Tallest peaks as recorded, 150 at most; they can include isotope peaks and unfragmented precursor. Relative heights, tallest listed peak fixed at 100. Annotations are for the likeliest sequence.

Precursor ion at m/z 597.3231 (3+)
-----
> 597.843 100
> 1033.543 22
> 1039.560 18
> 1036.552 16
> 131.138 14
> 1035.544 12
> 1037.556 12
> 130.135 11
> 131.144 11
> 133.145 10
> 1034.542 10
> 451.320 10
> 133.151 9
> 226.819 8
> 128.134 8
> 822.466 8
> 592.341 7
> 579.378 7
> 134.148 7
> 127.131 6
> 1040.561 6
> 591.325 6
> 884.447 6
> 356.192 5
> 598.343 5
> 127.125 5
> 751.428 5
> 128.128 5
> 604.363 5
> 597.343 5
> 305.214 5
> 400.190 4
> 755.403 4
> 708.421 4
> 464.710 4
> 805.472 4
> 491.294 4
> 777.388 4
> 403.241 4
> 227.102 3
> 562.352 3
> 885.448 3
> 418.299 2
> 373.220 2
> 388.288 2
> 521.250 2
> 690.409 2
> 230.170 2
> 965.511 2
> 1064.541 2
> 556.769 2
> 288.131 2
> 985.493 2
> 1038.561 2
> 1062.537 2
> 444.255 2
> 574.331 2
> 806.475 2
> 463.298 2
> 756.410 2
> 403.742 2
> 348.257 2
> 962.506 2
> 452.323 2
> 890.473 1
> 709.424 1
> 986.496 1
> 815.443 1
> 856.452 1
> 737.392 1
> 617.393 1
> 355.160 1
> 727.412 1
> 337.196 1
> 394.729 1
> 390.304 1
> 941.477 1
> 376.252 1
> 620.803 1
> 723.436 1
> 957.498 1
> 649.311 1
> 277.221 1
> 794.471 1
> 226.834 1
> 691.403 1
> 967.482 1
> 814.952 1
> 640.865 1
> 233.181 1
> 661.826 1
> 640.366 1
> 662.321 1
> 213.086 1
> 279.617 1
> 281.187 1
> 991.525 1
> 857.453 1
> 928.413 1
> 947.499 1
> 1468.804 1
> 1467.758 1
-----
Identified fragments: [(451.320, "y1 +K(+304.21)"), (579.378, "y2 +Q"), (708.421, "y3 +E"), (805.472, "y4 +P"), (403.241, "y4²⁺"), (491.294, "b1 +(+304.21)-W"), (592.341, "b2 +T"), (755.403, "b3 +Y"), (884.447, "b4 +E"), (985.493, "b5 +T"), (562.352, "y2-NH3"), (690.409, "y3-H2O"), (394.729, "y4-NH3²⁺"), (574.331, "b2-H2O"), (737.392, "b3-H2O"), (967.482, "b5-H2O"), (1064.541, "b6-H2O"), (463.298, "a1"), (727.412, "a3"), (856.452, "a4"), (957.498, "a5"), (591.325, "parent-H2O³⁺"), (355.160, "internal PEQ"), (305.214, "tag ion"), (127.125, "reporter ion"), (127.131, "reporter ion"), (128.128, "reporter ion"), (128.134, "reporter ion"), (130.135, "reporter ion"), (131.138, "reporter ion"), (131.144, "reporter ion"), (133.145, "reporter ion"), (133.151, "reporter ion"), (134.148, "reporter ion"), (403.742, "y4²⁺ iso1"), (452.323, "y1 iso1"), (709.424, "y3 iso1"), (756.410, "b3 iso1"), (806.475, "y4 iso1"), (857.453, "a4 iso1"), (885.448, "b4 iso1"), (986.496, "b5 iso1")]
Proposed sequence: (+304.21)-WTYETPEQK(+304.21)
Estimated confidence: high, 99%
Mods: a TMTpro tag on the N-terminus and a TMTpro tag on K9 | Chemical formula: C70[13C]14H126N14[15N]4O24 | Precursor error: -3.8 ppm | Intensity explained: 37% | Bonds covered: 8 of 8 | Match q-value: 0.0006 | Neutral mass: 1788.947 Da

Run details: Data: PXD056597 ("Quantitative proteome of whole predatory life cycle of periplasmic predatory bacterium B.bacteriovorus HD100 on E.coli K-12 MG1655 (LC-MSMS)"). The origin of the sample is Bdellovibrio bacteriovorus HD100. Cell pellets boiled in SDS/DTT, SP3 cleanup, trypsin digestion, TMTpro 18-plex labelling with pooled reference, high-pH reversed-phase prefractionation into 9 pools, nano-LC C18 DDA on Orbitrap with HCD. Sample details: strain: HD100 and K-12 MG1655; material: cell pellet; genotype: wild type; medium: Ca/HEPES buffer. Cleaved with trypsin. Instrument: Orbitrap Fusion Lumos.